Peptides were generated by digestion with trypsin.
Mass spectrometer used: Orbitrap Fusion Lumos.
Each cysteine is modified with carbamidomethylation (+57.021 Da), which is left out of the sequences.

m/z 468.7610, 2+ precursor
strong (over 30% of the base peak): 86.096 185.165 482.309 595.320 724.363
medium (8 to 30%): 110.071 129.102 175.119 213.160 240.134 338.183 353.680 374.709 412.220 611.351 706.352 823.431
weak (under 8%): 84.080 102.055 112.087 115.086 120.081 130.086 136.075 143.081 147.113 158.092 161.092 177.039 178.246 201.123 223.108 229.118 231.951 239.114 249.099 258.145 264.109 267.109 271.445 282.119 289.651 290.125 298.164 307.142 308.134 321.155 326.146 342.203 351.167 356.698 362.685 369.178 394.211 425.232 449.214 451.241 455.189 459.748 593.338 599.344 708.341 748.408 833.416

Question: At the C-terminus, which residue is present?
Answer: Arginine, written R.

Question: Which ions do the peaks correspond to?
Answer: y1 (175.12), y2 (338.18), y4 (595.32), y4++ (298.16), y5 (724.36), y5++ (362.69), y6 (823.43), y6++ (412.22), b2 (213.16), b3 (342.20), b5 (599.34), y1-NH3 (158.09), y2-NH3 (321.16), y3-H2O (449.21), y4-NH3++ (289.65), y5-H2O (706.35), y5-H2O++ (353.68), a2 (185.17), int. VE-CO (201.12), int. VE (229.12), int. EK-H2O (240.13), int. EK (258.15), imm. K-NH3 (84.08), imm. L/I (86.10), imm. E (102.06), imm. R-NH3 (112.09), imm. Y (136.08)

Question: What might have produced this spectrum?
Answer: LVEKEYR
Assignment confidence: 0.99

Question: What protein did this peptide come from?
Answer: AraC family transcriptional regulator (CLI71_04715, A0A0H5B2G7), residues 195 to 201; number of other genes with the same peptide: 1.

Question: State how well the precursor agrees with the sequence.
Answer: The m/z should be 468.7611 in theory, so the error is -0.2 ppm.

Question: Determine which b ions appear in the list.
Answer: b2, b3 and b5.

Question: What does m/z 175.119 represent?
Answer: The peak at m/z 175.119 belongs to y1, i.e. the last residue (R), charge 1+.